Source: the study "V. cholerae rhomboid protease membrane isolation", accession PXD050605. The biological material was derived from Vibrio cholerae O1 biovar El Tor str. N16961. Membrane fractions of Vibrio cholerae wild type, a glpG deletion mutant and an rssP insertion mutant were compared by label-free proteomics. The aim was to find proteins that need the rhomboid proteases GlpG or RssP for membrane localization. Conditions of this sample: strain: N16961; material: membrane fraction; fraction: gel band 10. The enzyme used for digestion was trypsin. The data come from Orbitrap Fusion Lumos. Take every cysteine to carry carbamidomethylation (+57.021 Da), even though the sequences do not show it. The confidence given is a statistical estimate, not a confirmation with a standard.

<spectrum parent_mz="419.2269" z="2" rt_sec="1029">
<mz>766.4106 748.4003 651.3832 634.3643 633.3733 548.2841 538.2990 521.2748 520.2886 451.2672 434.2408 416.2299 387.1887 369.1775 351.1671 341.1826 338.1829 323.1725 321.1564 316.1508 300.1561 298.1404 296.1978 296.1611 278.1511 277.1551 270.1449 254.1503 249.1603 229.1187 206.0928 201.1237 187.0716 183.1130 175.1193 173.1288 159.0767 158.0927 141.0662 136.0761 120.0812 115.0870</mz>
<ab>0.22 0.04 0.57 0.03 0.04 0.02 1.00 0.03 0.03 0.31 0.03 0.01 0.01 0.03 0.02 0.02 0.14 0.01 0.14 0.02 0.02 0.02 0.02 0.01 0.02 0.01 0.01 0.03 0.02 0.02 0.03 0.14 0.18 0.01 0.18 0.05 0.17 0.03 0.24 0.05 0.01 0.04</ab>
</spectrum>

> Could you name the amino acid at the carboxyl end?
Arginine, symbol R.

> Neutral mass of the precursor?
(m/z − 1.00728) × 2 = 836.439 Da.

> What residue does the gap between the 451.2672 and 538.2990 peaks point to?
It works out to 87.0318, which fits serine (S) (residue mass 87.0320).

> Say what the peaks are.
y1 at 175.12, y2 at 338.18, y3 at 451.27, y4 at 538.30, y5 at 651.38, y6 at 766.41, b2 at 187.07, b3 at 300.16, b4 at 387.19, y1-NH3 at 158.09, y2-NH3 at 321.16, y3-NH3 at 434.24, y4-H2O at 520.29, y4-NH3 at 521.27, y5-H2O at 633.37, y6-H2O at 748.40, b4-H2O at 369.18, a2 at 159.08, internal LS-CO at 173.13, internal LS-H2O at 183.11, internal LS at 201.12, internal DL at 229.12, internal LY-CO at 249.16, internal LY at 277.16, internal DLS-H2O at 298.14, internal DLS at 316.15, imm(Y) at 136.08

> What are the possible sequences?
ADLSLYR
Chance of being right: 0.99

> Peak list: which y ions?
y1, y2, y3, y4, y5 and y6.